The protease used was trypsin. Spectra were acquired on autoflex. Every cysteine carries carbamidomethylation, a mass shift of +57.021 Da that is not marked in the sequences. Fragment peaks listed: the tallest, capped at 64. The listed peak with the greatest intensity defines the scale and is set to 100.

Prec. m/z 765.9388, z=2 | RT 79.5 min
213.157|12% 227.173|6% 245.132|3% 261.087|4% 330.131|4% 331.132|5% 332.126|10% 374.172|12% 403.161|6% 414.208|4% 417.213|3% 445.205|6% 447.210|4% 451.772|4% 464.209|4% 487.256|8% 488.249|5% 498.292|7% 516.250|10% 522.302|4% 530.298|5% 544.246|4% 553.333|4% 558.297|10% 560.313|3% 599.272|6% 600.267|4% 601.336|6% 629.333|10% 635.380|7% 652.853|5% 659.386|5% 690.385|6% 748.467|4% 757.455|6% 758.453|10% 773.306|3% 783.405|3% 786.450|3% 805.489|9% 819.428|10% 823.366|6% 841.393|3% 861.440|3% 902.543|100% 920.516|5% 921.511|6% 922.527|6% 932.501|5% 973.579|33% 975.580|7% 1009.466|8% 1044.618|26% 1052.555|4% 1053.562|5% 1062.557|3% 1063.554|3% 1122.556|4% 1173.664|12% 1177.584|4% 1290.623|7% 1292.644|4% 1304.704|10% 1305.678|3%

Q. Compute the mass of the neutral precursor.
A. 1529.863 Da, which is the difference m/z − 1.00728 multiplied by 2.

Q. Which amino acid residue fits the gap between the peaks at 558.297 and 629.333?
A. The residue matching the gap of 71.036 is alanine (A), residue mass 71.037.

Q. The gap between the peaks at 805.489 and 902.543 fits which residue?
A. The separation is 97.054, consistent with proline (P) at residue mass 97.053.

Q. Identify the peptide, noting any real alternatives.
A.
- ILMEAAPGLLALYR, 0.99

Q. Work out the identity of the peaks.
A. 227.173 (b2) | 245.132 (internal LM) | 261.087 (internal ME) | 332.126 (internal MEA) | 374.172 (internal LME) | 403.161 (internal MEAA) | 451.772 (y8++) | 487.256 (b4) | 522.302 (y4) | 530.298 (a5) | 558.297 (b5) | 601.336 (a6) | 629.333 (b6) | 635.380 (y5) | 652.853 (y12++) | 748.467 (y6) | 783.405 (b8) | 805.489 (y7) | 902.543 (y8) | 973.579 (y9) | 1044.618 (y10) | 1173.664 (y11) | 1304.704 (y12)

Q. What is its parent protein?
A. Dol-P-Man:Man(7)GlcNAc(2)-PP-Dol alpha-1,6-mannosyltransferase (ALG12, Q9BV10), residues 432 to 445.

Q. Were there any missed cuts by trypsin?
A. It has none.